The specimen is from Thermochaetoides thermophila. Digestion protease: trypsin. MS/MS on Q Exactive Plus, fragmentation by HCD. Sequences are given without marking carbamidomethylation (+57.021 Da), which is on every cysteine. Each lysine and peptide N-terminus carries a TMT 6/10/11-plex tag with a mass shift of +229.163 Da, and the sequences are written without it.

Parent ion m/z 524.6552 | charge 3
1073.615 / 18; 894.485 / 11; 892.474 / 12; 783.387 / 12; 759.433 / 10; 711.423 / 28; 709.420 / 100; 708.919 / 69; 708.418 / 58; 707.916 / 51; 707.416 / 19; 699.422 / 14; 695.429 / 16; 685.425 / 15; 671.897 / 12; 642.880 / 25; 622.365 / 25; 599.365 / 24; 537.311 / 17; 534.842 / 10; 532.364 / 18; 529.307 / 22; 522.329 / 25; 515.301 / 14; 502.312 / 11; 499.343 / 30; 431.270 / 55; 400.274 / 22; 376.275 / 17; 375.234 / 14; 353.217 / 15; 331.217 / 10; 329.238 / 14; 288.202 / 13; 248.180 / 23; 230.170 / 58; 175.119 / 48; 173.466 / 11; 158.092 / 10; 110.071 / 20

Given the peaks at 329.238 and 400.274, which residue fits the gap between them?
Spacing 71.036 -> alanine (A), residue mass 71.037.

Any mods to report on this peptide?
No reportable modification.

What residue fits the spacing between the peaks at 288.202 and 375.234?
With a residue mass of 87.032, serine (S) matches the gap of 87.032.

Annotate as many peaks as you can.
{"230.170": "intact tag", "431.270": "y5^2", "175.119": "y1", "499.343": "b3", "711.423": "b5", "622.365": "y9^2", "642.880": "b8^2", "599.365": "b7^2", "400.274": "b2", "1073.615": "y7", "537.311": "y7^2", "329.238": "b1", "699.422": "b9^2", "375.234": "y3", "288.202": "y2", "534.842": "b6^2", "158.092": "y1-NH3"}

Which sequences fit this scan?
{"VAVPDKESLR": "99%"}

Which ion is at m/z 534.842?
The peak at m/z 534.842 belongs to b6^2, i.e. the first 6 residues (VAVPDK), charge 2+.

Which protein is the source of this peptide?
non-specific serine/threonine protein kinase (CTHT_0024900, G0S5N5, Chaetomium thermophilum), residues 101 to 110.

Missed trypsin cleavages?
Missed after K6; count 1.